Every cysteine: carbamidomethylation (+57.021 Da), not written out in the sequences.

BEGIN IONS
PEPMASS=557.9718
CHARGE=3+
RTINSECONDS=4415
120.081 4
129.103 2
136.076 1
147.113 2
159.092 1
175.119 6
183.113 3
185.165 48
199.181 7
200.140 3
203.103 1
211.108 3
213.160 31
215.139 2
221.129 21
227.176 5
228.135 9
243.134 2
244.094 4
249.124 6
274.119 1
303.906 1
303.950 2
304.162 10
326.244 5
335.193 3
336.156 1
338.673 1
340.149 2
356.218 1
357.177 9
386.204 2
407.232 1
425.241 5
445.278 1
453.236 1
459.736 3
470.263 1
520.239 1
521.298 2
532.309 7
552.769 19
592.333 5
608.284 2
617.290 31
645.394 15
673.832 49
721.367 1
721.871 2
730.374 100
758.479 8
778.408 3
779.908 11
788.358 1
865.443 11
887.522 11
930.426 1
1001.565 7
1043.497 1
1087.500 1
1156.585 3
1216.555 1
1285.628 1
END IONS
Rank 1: LVILEGELERSEER [99%]
PTMs: none; Chemical formula: C71H122N20O26; Theoretical neutral mass: 1670.8839 Da; Precursor mass error: +5.8 ppm; Share of listed intensity explained: 67%; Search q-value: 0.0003; Species: Mus musculus; Residues whose order the peaks leave open: G6-E7, L8-E9, S11-E12
Annotation: 730.37 (y12^2), 673.83 (y11^2), 185.17 (a2), 213.16 (b2), 617.29 (y10^2), 552.77 (y9^2), 779.91 (y13^2), 304.16 (y2), 199.18 (internal IL-CO), 175.12 (y1), 326.24 (b3), 227.18 (internal IL), 459.74 (y7^2), 608.28 (y10-H2O^2), 721.87 (y12-H2O^2 iso1), 215.14 (internal LE-CO), 243.13 (internal LE), 721.37 (y12-H2O^2), 1087.50 (y9-NH3), 338.67 (y5^2), 520.24 (y4), 1216.56 (y10-NH3), 356.22 (internal ILE), 788.36 (y6-NH3)

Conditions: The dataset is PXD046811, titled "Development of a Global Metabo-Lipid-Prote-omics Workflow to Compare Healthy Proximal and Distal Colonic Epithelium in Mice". The sample was obtained from Mus musculus. The sample: genotype: wild type; health: healthy. Protease used: trypsin. Mass spectrometer: Q Exactive HF-X. Fragmentation method: HCD.